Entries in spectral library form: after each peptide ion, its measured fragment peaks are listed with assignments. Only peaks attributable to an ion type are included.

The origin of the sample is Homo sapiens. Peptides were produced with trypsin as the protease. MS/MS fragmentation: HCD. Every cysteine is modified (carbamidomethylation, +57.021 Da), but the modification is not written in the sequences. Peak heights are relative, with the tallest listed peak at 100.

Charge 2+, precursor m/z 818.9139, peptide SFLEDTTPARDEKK
120.081	15	Imm-F
129.102	50	y_1-18
130.086	17	y_1-17
147.113	37	y_1
207.113	55	a_2
235.108	100	b_2
243.134	15	internal-LE
275.207	39	y_2
348.191	46	b_3
358.159	26	internal-LED
386.240	18	y_3-18
404.251	23	y_3
477.237	13	b_4
523.286	14	y_9^2+
592.263	18	b_5
645.321	20	y_11^2+
697.363	29	internal-PARDEK
701.863	55	y_12^2+
809.908	66	parent-18^2+
843.469	94	y_7
944.519	35	y_8
1045.563	74	y_9
1160.586	61	y_10
1233.574	55	b_11
1289.630	54	y_11
1362.611	50	b_12
1402.722	16	y_12
1490.720	30	b_13
Estimated confidence: very strong

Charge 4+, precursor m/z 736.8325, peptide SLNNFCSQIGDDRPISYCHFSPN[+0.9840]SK
229.094	39	internal-NN
234.145	96	y_2
342.176	39	internal-LNN
376.162	25	internal-NNF
446.225	31	y_4
533.254	21	y_5
680.322	22	y_6
790.348	66	y_20^3+
839.376	24	y_21^3+
854.892	35	y_14^2+
915.407	12	y_23^3+
940.913	100	y_16^2+
988.948	22	y_17-17^2+
997.457	57	y_17^2+
1052.977	24	y_18-17^2+
1105.005	44	y_19^2+
1185.018	20	y_20^2+
Estimated confidence: very strong

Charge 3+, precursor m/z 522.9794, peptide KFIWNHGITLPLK
110.072	38	Imm-H
120.081	68	Imm-F
129.102	100	y_1-18
130.087	45	y_1-17
143.118	22	internal-GI-28
147.113	55	y_1
159.092	16	Imm-W
171.113	26	internal-GI
259.144	11	b_2-17
357.250	47	y_3
517.302	18	parent-17^3+
540.290	14	b_9-18^2+
571.380	12	y_5
589.839	22	y_10^2+
605.837	10	b_10^2+
646.390	48	y_11^2+
719.912	21	y_12^2+
741.487	32	y_7
Estimated confidence: very strong

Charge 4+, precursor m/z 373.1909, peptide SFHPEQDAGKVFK
120.081	18	Imm-F
129.102	100	y_1-18
130.086	37	y_1-17
147.113	77	y_1
207.113	35	a_2
276.171	8	y_2-18
289.687	13	y_5^2+
294.181	53	y_2
325.205	33	y_6^2+
354.156	27	b_3-18
356.229	13	internal-AGKV
393.249	24	y_3
438.233	9	y_8-17^2+
470.187	28	internal-PEQD
521.343	8	y_4
559.795	21	y_10^2+
578.366	31	y_5
649.403	16	y_6
764.430	14	y_7
875.468	10	y_8-17
892.487	11	y_8
1021.532	13	y_9
Estimated confidence: very strong

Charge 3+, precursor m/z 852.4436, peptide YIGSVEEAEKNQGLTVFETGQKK
249.160	91	a_2
277.154	23	b_2
334.178	5	b_3
403.197	5	b_4-18
421.209	5	b_4
561.333	12	y_5
690.379	11	y_6
760.394	20	y_21^3+
837.444	33	y_7
889.471	9	y_16^2+
889.977	12	y_16^2+ M+1
936.517	18	y_8
953.995	10	y_17^2+
1009.519	4	y_18-18^2+
1010.009	10	y_18-17^2+
1018.524	22	y_18^2+
1019.020	33	y_18^2+ M+1
1019.539	26	y_9-18
1037.565	29	y_9
1068.051	12	y_19^2+
1068.559	20	y_19^2+ M+1
1111.561	5	y_20^2+
1131.075	8	y_21-18^2+
1131.579	19	y_21-17^2+
1140.081	100	y_21^2+
1207.662	9	y_11
1449.772	4	y_13
Estimated confidence: very strong